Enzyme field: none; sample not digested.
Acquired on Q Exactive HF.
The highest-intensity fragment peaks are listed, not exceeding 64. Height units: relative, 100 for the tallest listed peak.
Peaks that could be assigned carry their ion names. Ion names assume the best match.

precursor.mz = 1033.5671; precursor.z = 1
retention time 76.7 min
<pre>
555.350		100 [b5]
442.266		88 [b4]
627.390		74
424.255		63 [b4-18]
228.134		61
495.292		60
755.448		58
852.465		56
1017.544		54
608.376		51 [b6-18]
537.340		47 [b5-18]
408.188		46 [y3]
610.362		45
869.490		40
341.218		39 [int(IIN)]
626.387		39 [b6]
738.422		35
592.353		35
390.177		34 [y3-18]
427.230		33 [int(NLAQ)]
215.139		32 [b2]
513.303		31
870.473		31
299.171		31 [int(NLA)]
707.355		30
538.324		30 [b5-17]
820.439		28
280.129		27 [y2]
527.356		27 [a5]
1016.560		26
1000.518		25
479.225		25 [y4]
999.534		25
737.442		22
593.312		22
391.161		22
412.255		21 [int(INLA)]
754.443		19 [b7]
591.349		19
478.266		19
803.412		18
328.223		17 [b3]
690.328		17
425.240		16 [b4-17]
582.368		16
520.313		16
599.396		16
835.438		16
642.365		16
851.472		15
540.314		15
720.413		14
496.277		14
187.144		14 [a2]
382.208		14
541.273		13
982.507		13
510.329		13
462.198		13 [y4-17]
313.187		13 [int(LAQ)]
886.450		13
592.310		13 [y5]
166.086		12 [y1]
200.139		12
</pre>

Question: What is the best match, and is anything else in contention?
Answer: TIINLAQNF
Chance of being right: 99%

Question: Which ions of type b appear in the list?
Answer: b2, b3, b4, b5, b6 and b7.

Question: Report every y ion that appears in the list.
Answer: y1, y2, y3, y4 and y5.